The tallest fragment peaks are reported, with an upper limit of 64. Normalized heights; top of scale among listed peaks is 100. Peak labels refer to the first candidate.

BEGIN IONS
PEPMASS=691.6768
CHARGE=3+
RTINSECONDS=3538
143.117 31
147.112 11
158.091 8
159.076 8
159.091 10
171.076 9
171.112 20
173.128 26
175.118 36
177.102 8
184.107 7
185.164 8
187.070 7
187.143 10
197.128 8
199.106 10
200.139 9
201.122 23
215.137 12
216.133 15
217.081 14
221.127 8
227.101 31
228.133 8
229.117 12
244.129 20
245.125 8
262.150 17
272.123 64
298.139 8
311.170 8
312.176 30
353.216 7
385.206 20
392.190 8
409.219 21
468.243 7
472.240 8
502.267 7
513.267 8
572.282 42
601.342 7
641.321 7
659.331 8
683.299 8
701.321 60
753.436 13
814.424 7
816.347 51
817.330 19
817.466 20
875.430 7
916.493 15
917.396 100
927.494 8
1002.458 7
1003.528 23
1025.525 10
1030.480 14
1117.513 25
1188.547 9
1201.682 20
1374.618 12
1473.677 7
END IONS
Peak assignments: 175.118 is y1 +R; 262.150 is y2 +S; 409.219 is y3 +F; 572.282 is y4 +Y; 701.321 is y5 +E; 816.347 is y6 +D; 917.396 is y7 +T; 1030.480 is y8 +I; 1117.513 is y9 +S; 1188.547 is y10 +A; 1374.618 is y12 +DA; 1473.677 is y13 +V; 272.123 is b2 +[Carbamidomethyl]-VD; 385.206 is b3 +I; 472.240 is b4 +S; 814.424 is b7 +KVD; 158.091 is y1-NH3; 245.125 is y2-NH3; 392.190 is y3-NH3; 1025.525 is b10-H2O; 513.267 is b10-H2O^2; 244.129 is a2; 159.076 is int(AS); 173.128 is int(IS-CO); 187.070 is int(DA); 187.143 is int(IT-CO); 197.128 is int(IT-H2O); 201.122 is int(IS); 215.137 is int(IT); 216.133 is int(SK); 217.081 is int(TD); 229.117 is int(DI)
Assignment: [Carbamidomethyl]-VDISKVDAASITDEYFSR, leaning

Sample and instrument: Species sampled: Phaeodactylum tricornutum. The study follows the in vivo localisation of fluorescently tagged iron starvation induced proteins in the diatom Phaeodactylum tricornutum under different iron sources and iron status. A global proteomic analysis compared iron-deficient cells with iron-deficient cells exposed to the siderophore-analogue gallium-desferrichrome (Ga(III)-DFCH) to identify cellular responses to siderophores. Conditions of this sample: material: cells. Digestion enzyme: trypsin. MS used: Q Exactive Plus.